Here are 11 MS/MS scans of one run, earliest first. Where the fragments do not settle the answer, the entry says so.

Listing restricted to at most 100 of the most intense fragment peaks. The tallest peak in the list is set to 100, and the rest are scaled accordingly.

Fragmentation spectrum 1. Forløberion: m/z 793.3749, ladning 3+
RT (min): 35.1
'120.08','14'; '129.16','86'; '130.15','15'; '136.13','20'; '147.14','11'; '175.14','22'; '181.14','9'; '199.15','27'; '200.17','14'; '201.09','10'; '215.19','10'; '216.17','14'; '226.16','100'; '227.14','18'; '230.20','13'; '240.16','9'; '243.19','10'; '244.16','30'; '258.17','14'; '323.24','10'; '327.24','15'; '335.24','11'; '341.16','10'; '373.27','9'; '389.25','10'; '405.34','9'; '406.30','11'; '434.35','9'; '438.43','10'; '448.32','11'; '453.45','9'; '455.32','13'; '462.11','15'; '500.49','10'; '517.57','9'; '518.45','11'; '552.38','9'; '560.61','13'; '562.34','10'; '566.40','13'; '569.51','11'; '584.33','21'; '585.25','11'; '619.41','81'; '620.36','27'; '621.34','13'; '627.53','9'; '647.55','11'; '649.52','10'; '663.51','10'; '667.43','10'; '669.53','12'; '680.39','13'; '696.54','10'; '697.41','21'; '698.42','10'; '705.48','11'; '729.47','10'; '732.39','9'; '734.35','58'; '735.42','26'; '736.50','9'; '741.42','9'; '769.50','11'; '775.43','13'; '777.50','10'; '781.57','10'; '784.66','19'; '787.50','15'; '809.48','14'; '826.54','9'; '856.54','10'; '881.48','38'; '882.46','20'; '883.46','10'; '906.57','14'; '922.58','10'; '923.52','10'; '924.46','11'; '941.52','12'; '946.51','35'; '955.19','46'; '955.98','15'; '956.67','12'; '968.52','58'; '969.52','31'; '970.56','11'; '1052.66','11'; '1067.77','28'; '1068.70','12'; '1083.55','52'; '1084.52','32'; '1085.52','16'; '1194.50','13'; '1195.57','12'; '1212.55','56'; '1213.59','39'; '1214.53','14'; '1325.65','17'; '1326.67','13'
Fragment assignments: y1 +R 175.14; y2 +C[Carbamidomethyl] 335.24; y3 +I 448.32; y4 +N 562.34; y5 +G 619.41; y6 +D 734.35; y7 +F 881.48; y8 +S 968.52; y9 +D 1083.55; y10 +E 1212.55; y11 +I 1325.65; y11++ 663.51; y16++ 955.19; y18++ +PK 1067.77; b2 +EN 244.16; b3 +P 341.16; b5 +KP 566.40; b6 +T 667.43; b8 +KQ 923.52; b9 +Q[Deamidated] 1052.66; b12++ +IED 705.48; b2-H2O 226.16; b3-H2O 323.24; b7-H2O 777.50; b12-H2O++ 696.54; b17-H2O++ 956.67; a2 216.17; y15++ or b8-NH3 906.57; imm. F 120.08; y5 iso1 620.36; y6 iso1 735.42; y7 iso1 882.46; y8 iso1 969.52; y9 iso1 1084.52; y10 iso1 1213.59; y11 iso1 1326.67
Leading candidate: ENPKPTKQQ[Deamidated]IEDSFDGNIC[Carbamidomethyl]R at M+1, 60%; or ENPKPTKQ[Deamidated]QIEDSFDGNIC[Carbamidomethyl]R at M+1, 30%
Precursor neutral mass: 2377.103 Da (M+1 peak)

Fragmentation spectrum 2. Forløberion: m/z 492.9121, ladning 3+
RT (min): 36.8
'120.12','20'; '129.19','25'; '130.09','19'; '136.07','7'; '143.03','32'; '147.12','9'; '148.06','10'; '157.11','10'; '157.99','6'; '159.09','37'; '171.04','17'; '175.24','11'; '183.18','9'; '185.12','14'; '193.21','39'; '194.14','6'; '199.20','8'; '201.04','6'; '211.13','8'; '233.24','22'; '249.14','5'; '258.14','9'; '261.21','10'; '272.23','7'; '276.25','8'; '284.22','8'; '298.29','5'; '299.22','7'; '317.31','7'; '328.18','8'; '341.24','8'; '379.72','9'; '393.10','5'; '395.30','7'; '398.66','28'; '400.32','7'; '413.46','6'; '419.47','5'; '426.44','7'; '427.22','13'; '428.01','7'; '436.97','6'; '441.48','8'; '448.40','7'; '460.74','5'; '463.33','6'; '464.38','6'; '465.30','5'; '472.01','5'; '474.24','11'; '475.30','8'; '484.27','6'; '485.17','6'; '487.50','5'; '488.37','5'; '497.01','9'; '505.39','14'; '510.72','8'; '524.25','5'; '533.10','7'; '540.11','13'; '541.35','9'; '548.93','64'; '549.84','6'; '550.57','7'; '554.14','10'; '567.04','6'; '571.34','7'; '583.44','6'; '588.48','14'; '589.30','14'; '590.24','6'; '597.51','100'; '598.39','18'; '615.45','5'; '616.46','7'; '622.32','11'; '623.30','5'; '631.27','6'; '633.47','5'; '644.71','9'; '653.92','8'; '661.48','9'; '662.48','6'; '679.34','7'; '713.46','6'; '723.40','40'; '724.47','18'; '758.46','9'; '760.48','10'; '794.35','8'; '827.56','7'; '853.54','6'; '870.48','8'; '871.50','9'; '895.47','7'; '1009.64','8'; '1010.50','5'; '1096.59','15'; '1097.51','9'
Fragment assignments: y1 +R 175.24; y4 +H[Carbamidomethyl]FY 679.34; y5 +D 794.35; y6 +T 895.47; y6++ 448.40; y7 +N 1009.64; y7++ 505.39; y8 +S 1096.59; y8++ 548.93; y9++ +P 597.51; y9+++ 398.66; y10++ +L 653.92; y11+++ +L 474.24; b2 +GL 171.04; b3 +L 284.22; b9++ 497.01; y4-H2O 661.48; y9-H2O++ 588.48; a2 or b3++ 143.03; imm. F 120.12; imm. Y 136.07; y7 iso1 1010.50; y8 iso1 1097.51
Leading candidate: GLLPSNTDH[Carbamidomethyl]FYR, 70%; or other, 30%
Precursor neutral mass: 1475.714 Da

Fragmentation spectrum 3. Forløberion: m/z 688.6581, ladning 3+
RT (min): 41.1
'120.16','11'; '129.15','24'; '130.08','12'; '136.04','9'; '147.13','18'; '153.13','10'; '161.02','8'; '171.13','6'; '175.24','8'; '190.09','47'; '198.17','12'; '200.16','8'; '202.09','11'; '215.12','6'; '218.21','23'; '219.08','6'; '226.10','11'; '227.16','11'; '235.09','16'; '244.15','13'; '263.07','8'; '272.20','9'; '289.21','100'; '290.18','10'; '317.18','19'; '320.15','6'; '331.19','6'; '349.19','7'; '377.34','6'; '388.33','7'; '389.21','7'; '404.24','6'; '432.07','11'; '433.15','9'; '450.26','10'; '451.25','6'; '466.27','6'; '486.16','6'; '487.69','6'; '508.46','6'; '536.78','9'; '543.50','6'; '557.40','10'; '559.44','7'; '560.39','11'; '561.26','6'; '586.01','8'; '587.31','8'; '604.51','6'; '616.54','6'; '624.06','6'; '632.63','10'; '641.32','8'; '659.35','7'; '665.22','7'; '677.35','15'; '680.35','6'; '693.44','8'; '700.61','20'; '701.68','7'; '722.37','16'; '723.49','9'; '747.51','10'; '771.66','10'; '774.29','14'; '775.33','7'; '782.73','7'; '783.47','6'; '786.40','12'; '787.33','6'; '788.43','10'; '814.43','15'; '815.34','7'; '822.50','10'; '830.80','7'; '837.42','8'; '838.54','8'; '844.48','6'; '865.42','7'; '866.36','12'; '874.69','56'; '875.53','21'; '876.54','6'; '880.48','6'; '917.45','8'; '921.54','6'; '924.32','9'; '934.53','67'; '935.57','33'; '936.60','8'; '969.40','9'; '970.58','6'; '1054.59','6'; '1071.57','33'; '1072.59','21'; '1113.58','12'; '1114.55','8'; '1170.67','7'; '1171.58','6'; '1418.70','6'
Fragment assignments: y1 +K 147.13; y2 +A 218.21; y3 +I 331.19; y4 +G 388.33; y6 +GN 559.44; y7 +Y 722.37; y8 +D 837.42; y9 +P 934.53; y10 +H 1071.57; y11 +V 1170.67; y11++ 586.01; y13++ +TQ 700.61; y14++ +F 774.29; y16++ +SN 874.69; b2 +[Carbamidomethyl]-C[Carbamidomethyl]V 317.18; b3 +S 404.24; b5 +NF 665.22; y1-H2O 129.15; y2-H2O 200.16; y9-NH3 917.45; y10-NH3 1054.59; b9-NH3 1113.58; a1 190.09; a2 289.21; y17++ or b16++ 924.32; imm. F 120.16; imm. Y 136.04; y7 iso1 723.49; y9 iso1 935.57; y10 iso1 1072.59; b9-NH3 iso1 1114.55; y11 iso1 1171.58
Leading candidate: [Carbamidomethyl]-C[Carbamidomethyl]VSNFTQVHPDYGNGIAK, 70%; or other, 30%
Precursor neutral mass: 2062.952 Da

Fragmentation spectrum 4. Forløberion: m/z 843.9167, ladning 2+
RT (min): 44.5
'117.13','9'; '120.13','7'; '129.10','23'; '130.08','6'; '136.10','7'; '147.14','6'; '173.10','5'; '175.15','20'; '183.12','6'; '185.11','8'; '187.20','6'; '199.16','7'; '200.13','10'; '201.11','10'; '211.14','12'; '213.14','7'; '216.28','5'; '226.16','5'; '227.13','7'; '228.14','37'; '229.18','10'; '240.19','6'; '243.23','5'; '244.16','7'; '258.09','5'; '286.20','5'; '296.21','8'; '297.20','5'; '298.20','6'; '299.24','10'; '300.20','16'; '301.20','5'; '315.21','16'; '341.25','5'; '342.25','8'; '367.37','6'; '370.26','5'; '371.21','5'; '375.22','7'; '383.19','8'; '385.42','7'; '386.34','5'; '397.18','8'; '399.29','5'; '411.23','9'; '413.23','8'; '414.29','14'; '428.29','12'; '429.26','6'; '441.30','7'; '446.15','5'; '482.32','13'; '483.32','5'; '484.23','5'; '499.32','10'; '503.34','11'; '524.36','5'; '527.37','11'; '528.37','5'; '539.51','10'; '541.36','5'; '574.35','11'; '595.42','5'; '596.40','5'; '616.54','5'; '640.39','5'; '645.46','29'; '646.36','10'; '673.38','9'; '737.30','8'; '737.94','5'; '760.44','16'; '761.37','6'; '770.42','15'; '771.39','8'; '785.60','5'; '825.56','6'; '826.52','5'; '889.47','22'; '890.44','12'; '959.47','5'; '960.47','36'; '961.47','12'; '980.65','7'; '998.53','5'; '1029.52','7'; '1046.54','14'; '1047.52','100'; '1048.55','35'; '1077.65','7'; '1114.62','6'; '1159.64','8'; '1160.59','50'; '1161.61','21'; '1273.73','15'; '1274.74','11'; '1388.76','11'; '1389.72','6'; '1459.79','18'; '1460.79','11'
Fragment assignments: y1 +R 175.15; y3 +AE 375.22; y5 +GA 503.34; y6 +A 574.35; y7 +A 645.46; y8 +D 760.44; y9 +Q[Deamidated] 889.47; y10 +A 960.47; y11 +S 1047.52; y11++ 524.36; y12 +L 1160.59; y13 +L 1273.73; y14 +D 1388.76; y15 +A 1459.79; b2 +VQ 228.14; b3 +A 299.24; b4 +D 414.29; b5 +L 527.37; b6 +L 640.39; y2-H2O 286.20; y4-H2O 428.29; y11-H2O 1029.52; b2-NH3 211.14; b4-NH3 397.18; a2 200.13; a5 499.32; y7 iso1 646.36; y8 iso1 761.37; y9 iso1 890.44; y10 iso1 961.47; y11 iso1 1048.55; y12 iso1 1161.61; y13 iso1 1274.74; y14 iso1 1389.72; y15 iso1 1460.79
Leading candidate: VQADLLSAQ[Deamidated]DAAGAAER, 98%
Modifications: deamidation on Q9
Formula: C69H115N21O28
Matched intensity: 57%
Precursor neutral mass: 1685.819 Da

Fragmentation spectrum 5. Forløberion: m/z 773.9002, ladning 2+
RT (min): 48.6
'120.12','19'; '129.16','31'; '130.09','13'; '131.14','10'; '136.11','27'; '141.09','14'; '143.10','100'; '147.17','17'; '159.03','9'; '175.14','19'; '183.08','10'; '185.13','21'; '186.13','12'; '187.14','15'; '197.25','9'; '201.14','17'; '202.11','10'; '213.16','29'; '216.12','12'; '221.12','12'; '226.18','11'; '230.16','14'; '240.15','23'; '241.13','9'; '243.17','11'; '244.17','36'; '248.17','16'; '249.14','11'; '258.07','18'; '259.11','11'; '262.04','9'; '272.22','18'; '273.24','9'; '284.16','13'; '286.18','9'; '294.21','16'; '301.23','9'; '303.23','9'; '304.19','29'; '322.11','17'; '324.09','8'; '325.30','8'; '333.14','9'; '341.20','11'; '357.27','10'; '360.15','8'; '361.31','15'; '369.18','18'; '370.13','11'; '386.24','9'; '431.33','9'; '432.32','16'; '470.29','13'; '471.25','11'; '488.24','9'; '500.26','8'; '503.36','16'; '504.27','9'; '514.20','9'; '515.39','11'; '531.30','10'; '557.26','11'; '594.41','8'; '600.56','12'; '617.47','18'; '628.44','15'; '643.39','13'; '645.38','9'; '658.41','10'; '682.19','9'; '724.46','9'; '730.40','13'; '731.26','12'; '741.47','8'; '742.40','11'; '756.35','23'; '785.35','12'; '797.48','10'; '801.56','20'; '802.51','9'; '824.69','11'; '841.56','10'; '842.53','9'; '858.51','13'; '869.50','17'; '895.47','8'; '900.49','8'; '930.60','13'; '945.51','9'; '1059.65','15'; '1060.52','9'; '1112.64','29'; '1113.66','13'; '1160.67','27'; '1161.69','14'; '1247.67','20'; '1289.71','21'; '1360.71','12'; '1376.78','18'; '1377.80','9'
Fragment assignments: y1 +K 147.17; y2 +T 248.17; y3 +L 361.31; y4 +A 432.32; y5 +A 503.36; y6 +N 617.47; y7 +L 730.40; y8 +A 801.56; y9 +E 930.60; y10 +E 1059.65; y11 +T 1160.67; y12 +E 1289.71; y12++ 645.38; y13 +S 1376.78; b2 +[Carbamidomethyl]-LS 258.07; b4 +ET 488.24; y1-H2O 129.16; b2-H2O 240.15; b3-H2O 369.18; b4-H2O 470.29; a1 143.10; a2 or y2-H2O 230.16; y8 iso1 802.51; y10 iso1 1060.52; y11 iso1 1161.69; y13 iso1 1377.80
Leading candidate: [Carbamidomethyl]-LSETEEALNAALTK, 75%; or LSE[Carbamidomethyl]TEEALNAALTK, 5%; or other, 20%
Positional isomers that this scan does not fully resolve.
Precursor neutral mass: 1545.786 Da

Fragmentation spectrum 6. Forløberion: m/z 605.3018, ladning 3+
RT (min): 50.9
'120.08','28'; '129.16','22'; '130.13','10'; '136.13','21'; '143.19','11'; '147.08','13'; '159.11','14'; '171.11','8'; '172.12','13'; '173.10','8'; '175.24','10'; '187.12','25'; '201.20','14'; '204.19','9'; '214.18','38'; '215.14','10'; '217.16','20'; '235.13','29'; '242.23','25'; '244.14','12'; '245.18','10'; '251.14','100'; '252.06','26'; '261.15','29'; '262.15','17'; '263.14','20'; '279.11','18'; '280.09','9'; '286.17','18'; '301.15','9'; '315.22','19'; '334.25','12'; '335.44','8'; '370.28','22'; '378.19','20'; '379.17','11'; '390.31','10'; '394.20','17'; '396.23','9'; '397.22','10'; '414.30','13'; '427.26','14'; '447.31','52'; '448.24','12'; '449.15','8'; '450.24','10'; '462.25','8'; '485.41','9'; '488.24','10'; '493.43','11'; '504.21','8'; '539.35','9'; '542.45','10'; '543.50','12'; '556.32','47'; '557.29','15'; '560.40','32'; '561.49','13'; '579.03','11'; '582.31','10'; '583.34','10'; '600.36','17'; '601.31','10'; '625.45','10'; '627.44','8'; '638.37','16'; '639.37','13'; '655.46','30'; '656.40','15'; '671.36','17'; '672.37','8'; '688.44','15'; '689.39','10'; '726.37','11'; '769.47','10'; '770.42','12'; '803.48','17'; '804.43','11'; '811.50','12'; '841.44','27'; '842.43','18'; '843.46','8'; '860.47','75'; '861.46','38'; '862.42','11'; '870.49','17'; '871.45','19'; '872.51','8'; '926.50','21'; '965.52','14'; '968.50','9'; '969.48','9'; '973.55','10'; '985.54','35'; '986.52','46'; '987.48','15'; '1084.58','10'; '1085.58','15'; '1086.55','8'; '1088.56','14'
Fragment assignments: y2 +GK 204.19; y3 +G 261.15; y4 +E 390.31; y5 +G 447.31; y6 +L 560.40; y7 +Q 688.44; y8 +D 803.48; y9 +G 860.47; y10 +L 973.55; y11 +D 1088.56; b1 +[Carbamidomethyl]-A 129.16; b2 +L 242.23; b3 +Q 370.28; b4 +G 427.26; b5 +E 556.32; b6 +V 655.46; b7 +A 726.37; b8 +D 841.44; y7-NH3 671.36; b5-NH3 539.35; b6-NH3 638.37; a2 214.18; y5 iso1 448.24; b5 iso1 557.29; y6 iso1 561.49; b6 iso1 656.40; y7-NH3 iso1 672.37; y8 iso1 804.43; b8 iso1 842.43; y9 iso1 861.46
Leading candidate: [Carbamidomethyl]-ALQGEVADLGDQLGEGGK, 70%; or other, 30%
Precursor neutral mass: 1812.884 Da

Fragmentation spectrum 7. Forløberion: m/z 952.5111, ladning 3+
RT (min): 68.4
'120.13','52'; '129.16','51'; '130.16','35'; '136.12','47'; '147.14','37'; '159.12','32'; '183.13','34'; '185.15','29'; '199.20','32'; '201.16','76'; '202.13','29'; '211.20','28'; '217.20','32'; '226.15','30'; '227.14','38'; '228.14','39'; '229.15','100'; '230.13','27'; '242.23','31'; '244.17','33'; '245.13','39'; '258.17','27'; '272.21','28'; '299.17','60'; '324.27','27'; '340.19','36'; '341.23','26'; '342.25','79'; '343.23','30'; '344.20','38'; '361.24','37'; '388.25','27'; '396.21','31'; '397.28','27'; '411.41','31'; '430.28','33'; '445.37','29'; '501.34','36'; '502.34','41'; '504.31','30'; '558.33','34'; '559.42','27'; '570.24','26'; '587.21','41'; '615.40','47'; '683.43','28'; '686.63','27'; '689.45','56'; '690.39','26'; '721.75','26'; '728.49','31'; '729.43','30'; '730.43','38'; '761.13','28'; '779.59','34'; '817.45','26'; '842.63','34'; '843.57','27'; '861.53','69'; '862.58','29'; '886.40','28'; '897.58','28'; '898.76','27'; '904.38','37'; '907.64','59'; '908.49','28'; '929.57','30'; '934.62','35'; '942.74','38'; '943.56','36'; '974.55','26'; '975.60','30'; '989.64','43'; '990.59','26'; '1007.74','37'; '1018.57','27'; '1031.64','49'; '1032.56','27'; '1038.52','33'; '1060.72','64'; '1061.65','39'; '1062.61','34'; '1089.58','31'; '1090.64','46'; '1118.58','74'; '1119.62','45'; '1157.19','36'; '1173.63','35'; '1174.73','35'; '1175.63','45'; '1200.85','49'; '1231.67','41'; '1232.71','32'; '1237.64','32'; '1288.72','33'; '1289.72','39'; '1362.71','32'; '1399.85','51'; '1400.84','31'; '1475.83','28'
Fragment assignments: y1 +K 147.14; y3 +LK 388.25; y6 +GDE 689.45; y8 +GD 861.53; y9 +I 974.55; y10 +G 1031.64; y11 +S 1118.58; y12 +L 1231.67; y13 +M 1362.71; y14 +L 1475.83; y17++ +PQL 907.64; y23++ 1157.19; y24++ +S 1200.85; b2 +EV 229.15; b3 +I 342.25; y1-H2O 129.16; y2-NH3 258.17; b2-H2O 211.20; b3-H2O 324.27; a2 201.16; y8 iso1 862.58; y10 iso1 1032.56; y11 iso1 1119.62; y12 iso1 1232.71
Leading candidate: EVILSGGAINSPQLLMLSGIGDGDELKK at M+1, 99%
Modifications: none
Formula: C124H212N32O42S
Matched intensity: 30%
Precursor neutral mass: 2854.511 Da (M+1 peak)

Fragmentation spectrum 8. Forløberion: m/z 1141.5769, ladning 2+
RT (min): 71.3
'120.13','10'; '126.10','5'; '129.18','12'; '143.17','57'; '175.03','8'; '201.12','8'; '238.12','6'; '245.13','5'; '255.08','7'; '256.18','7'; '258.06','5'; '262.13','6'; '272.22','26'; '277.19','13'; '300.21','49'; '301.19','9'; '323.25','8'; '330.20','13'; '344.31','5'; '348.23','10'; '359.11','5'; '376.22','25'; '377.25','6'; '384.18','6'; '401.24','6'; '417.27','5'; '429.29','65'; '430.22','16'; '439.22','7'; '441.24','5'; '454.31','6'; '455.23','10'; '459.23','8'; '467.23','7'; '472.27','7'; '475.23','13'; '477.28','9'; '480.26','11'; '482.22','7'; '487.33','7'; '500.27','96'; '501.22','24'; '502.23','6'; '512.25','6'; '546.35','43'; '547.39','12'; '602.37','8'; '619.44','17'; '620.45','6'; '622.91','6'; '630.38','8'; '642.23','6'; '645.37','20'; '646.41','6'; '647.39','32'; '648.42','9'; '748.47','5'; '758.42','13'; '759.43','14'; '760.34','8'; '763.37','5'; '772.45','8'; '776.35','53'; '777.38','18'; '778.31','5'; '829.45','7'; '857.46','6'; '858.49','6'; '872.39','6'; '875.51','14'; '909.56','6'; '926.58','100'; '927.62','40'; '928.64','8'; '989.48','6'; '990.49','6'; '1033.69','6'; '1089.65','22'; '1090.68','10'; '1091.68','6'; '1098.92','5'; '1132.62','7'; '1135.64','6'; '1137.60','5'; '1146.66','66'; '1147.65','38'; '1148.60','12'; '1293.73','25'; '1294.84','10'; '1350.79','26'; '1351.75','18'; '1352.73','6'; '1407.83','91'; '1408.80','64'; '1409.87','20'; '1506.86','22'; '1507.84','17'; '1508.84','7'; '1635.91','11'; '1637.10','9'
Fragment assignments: y1 +R 175.03; y2 +S 262.13; y3 +N 376.22; y4 +V 475.23; y5 +A 546.35; y6 +V 645.37; y8 +AL 829.45; y9 +P 926.58; y10 +Y 1089.65; y11 +G 1146.66; y12 +F 1293.73; y13 +G 1350.79; y14 +G 1407.83; y15 +V 1506.86; y16 +E 1635.91; b2 +[Carbamidomethyl]-LE 300.21; b3 +E 429.29; b4 +A 500.27; b5 +F 647.39; b6 +E 776.35; b7 +V 875.51; b9 +GG 989.48; y2-NH3 245.13; y3-NH3 359.11; y9-NH3 909.56; b4-H2O 482.22; b7-H2O 857.46; a1 143.17; a2 272.22; a3 401.24; a4 472.27; a5 619.44; a6 748.47; b6-H2O or y7 758.42; p-H2O++ 1132.62; imm. F 120.13; y3 iso1 377.25; b3 iso1 430.22; b4 iso1 501.22; y5 iso1 547.39; y6 iso1 646.41; b5 iso1 648.42; b6 iso1 777.38; y9 iso1 927.62; y10 iso1 1090.68; y11 iso1 1147.65; y12 iso1 1294.84; y13 iso1 1351.75; y14 iso1 1408.80; y15 iso1 1507.84; y16 iso1 1637.10
Leading candidate: [Carbamidomethyl]-LEEAFEVGGFGYPALVAVNSR, 60%; or LE[Carbamidomethyl]EAFEVGGFGYPALVAVNSR, 10%; or other, 30%
Positional isomers that this scan does not fully resolve.
Precursor neutral mass: 2281.139 Da

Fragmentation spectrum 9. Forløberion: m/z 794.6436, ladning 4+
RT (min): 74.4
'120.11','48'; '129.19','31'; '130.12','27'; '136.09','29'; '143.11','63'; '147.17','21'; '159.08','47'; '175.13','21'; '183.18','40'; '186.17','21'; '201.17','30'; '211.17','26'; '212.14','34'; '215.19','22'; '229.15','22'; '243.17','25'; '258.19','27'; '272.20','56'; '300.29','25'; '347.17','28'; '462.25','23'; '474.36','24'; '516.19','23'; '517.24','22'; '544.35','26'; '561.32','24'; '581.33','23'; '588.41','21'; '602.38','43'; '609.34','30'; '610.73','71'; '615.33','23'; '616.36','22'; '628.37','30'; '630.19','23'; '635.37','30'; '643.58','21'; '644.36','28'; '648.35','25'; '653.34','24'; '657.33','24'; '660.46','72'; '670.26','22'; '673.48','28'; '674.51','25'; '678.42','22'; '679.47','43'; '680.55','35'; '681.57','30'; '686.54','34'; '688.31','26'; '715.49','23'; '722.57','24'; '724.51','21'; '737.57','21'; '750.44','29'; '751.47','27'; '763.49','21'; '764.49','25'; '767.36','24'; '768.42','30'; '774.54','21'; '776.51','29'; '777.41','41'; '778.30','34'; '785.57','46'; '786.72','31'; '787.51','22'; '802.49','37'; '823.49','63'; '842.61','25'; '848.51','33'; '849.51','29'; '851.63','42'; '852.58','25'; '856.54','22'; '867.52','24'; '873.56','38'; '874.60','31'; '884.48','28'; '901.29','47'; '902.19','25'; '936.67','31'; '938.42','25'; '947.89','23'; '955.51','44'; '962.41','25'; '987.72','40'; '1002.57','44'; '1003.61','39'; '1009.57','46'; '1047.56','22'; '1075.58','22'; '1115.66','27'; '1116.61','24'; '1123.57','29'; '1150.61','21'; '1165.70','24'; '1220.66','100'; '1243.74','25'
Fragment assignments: y1 +K 147.17; y5 544.35; y6 +E 673.48; y7 +E 802.49; y8 +A 873.56; y9 +E 1002.57; y10 +L 1115.66; y12 +GA 1243.74; y14++ +AE 722.57; y16++ +EE 851.63; y17++ +V 901.29; y18++ +A 936.67; b2 +LE 243.17; b6 776.51; b7 +E[Carbamidomethyl] 962.41; b8 +L 1075.58; b9++ +Q 602.38; b11++ +TA 688.31; y1-H2O 129.19; y8-NH3 856.54; a2 215.19; y10 iso1 1116.61
Leading candidate: LEM[Oxidation]EKEE[Carbamidomethyl]LQTAVEEAEGALEAEEGKVLK, 30%; or LE[Carbamidomethyl]M[Oxidation]EKEELQTAVEEAEGALEAEEGKVLK, 10%; or [Carbamidomethyl]-LEM[Oxidation]EKEELQTAVEEAEGALEAEEGKVLK, 10%; or LEM[Oxidation]EKE[Carbamidomethyl]ELQTAVEEAEGALEAEEGKVLK, 10%; or other, 40%
Positional isomers that this scan does not fully resolve.
Precursor neutral mass: 3174.545 Da

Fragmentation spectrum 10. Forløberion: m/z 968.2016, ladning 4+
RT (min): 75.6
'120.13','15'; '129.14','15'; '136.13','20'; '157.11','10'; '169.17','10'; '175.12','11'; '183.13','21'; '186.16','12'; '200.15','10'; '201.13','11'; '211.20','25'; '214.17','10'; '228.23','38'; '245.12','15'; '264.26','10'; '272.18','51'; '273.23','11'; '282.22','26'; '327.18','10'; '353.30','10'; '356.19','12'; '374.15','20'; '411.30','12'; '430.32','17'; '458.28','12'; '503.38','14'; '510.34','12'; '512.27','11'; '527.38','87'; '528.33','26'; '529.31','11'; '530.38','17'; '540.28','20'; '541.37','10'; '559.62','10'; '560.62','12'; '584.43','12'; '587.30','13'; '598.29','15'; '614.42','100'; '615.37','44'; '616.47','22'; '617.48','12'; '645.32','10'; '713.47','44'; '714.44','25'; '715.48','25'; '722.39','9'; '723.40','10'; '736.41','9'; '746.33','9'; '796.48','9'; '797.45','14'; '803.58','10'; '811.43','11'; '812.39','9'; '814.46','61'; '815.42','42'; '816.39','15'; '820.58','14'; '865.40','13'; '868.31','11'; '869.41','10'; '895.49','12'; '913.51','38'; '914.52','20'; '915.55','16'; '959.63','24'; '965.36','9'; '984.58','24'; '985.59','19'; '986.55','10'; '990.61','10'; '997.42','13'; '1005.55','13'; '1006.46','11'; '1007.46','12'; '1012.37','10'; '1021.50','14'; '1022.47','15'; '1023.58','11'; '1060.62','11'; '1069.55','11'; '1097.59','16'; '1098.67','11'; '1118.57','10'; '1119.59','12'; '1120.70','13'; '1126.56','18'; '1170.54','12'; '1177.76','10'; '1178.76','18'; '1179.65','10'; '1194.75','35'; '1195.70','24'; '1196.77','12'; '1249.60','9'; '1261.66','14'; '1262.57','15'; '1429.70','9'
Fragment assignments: y1 +R 175.12; y4 +PTG 430.32; y5 +P 527.38; y6 +S 614.42; y7 +V 713.47; y8 +T 814.46; y9 +V 913.51; y10 +A 984.58; y11 +L 1097.59; y12 +P 1194.75; b2 +GV 157.11; b3 +D 272.18; b8 811.43; b9 +E[Carbamidomethyl] 997.42; b10 +E 1126.56; y2-H2O 214.17; y5-NH3 510.34; y8-H2O 796.48; y8-NH3 797.45; b5-H2O 512.27; b7-H2O 722.39; a2 129.14; imm. F 120.13; y5 iso1 528.33; y6 iso1 615.37; y7 iso1 714.44; y9 iso1 914.52; y11 iso1 1098.67; y12 iso1 1195.70
Leading candidate: GVDEEPLAE[Carbamidomethyl]EPVEFLC[Carbamidomethyl]DC[Carbamidomethyl]SEAGNAPLAVTVSPPTGR, 25%; or other, 75%
Precursor neutral mass: 3868.777 Da

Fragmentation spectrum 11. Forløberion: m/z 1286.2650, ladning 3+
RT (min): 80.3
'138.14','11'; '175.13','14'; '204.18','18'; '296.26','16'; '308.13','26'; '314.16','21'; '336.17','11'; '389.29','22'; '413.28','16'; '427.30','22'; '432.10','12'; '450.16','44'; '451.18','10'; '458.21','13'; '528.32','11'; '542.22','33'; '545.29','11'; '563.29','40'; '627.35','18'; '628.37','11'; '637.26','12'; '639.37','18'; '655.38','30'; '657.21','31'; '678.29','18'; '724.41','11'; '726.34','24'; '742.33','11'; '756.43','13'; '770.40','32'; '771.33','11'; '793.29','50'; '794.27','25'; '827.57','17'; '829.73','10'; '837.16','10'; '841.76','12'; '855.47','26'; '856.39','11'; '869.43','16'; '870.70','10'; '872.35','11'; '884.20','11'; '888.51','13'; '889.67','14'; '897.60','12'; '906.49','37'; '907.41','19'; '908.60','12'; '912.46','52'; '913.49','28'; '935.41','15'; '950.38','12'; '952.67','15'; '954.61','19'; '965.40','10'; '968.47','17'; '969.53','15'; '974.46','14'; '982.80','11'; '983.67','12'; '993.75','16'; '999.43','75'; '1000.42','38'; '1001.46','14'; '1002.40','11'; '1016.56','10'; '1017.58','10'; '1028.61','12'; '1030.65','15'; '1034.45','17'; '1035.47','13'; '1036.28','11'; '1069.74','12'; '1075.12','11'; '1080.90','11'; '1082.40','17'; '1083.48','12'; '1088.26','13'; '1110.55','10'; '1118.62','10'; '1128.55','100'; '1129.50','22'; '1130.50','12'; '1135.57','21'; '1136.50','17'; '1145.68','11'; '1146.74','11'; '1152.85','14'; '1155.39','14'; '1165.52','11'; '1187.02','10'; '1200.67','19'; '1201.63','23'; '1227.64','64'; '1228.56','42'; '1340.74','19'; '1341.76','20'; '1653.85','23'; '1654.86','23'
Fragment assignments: y1 +R 175.13; y3 +TI 389.29; y5 +SY 639.37; y6 +S 726.34; y7 +E 855.47; y8 +G 912.46; y9 +S 999.43; y10 +E 1128.55; y11 +V 1227.64; y12 +I 1340.74; y15 +PSE 1653.85; y15++ 827.57; y16++ +L 884.20; b2 +[Carbamidomethyl]-DY 336.17; b3 +N 450.16; b4 +I 563.29; b5 +D 678.29; b6 +D 793.29; b7 +L 906.49; b8 +Q 1034.45; b9 +T 1135.57; y10-H2O 1110.55; b4-H2O 545.29; a2 308.13; b3 iso1 451.18; b6 iso1 794.27; y7 iso1 856.39; b7 iso1 907.41; y8 iso1 913.49; y9 iso1 1000.42; b8 iso1 1035.47; y10 iso1 1129.50; b9 iso1 1136.50; y11 iso1 1228.56; y12 iso1 1341.76; y15 iso1 1654.86
Leading candidate: [Carbamidomethyl]-DYNIDDLQTTVVDPEGEELPSEIVESGESSYTIR, 70%; or other, 30%
Precursor neutral mass: 3855.773 Da

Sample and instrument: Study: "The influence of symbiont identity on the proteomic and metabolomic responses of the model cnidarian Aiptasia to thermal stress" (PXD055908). The sample was taken from Exaiptasia diaphana. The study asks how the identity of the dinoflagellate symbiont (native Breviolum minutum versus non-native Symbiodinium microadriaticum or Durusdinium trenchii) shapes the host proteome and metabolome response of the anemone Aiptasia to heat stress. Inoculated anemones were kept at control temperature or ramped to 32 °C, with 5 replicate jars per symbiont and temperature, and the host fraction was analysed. Sample conditions: material: host tissue fraction (symbionts removed). Digestion of the proteins employed trypsin. Instrument: Orbitrap Fusion Lumos (fragmentation by HCD). The fragment scans are low resolution (about ±0.5 m/z).